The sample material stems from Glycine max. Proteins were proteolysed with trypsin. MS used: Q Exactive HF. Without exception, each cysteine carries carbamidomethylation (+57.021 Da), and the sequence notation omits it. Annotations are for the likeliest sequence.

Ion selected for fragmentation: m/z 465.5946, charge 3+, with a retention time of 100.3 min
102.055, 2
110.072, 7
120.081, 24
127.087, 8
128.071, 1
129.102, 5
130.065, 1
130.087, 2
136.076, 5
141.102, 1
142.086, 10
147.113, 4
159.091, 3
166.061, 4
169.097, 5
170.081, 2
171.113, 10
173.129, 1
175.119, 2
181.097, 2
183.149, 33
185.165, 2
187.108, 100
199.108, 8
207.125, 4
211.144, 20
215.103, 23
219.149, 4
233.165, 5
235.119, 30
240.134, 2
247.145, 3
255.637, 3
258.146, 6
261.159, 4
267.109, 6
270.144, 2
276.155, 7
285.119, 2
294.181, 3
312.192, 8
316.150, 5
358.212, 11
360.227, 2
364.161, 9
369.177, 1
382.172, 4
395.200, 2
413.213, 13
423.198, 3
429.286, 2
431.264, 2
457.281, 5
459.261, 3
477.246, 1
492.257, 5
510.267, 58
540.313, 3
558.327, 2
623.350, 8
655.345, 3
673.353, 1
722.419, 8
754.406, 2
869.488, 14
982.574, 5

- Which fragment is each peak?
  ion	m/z
y1 +K	147.113
y2 +E	276.155
y3 +H	413.213
y4 +P	510.267
y4++	255.637
y5 +I	623.350
y6 +V	722.419
y7 +F	869.488
y9++ +PL	540.313
b2 +DV	215.103
b3 +T	316.150
b6 +PLF	673.353
y1-H2O	129.102
y1-NH3	130.087
y2-H2O	258.146
y4-H2O	492.257
b6-H2O	655.345
b7-H2O	754.406
a2	187.108
int(TP-CO)	171.113
int(TP-H2O)	181.097
int(PL-CO)	183.149
int(TP)	199.108
int(PH-CO)	207.125
int(PL)	211.144
int(FV-CO)	219.149
int(LF-CO)	233.165
int(PH)	235.119
int(FV)	247.145
int(LF)	261.159
int(HE)	267.109
int(TPL-H2O)	294.181
int(TPL)	312.192
int(PLF)	358.212
int(LFV)	360.227
int(PHE)	364.161
int(PLFV)	457.281
int(TPLF)	459.261
int(IPHE)	477.246
immonium E	102.055
immonium H	110.072
immonium F	120.081

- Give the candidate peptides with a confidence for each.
  DVTPLFVIPHEK
Chance of being right: 99%

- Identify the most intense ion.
  That's a2 at m/z 187.108, in other words the first 2 residues (DV), charge 1+, minus CO.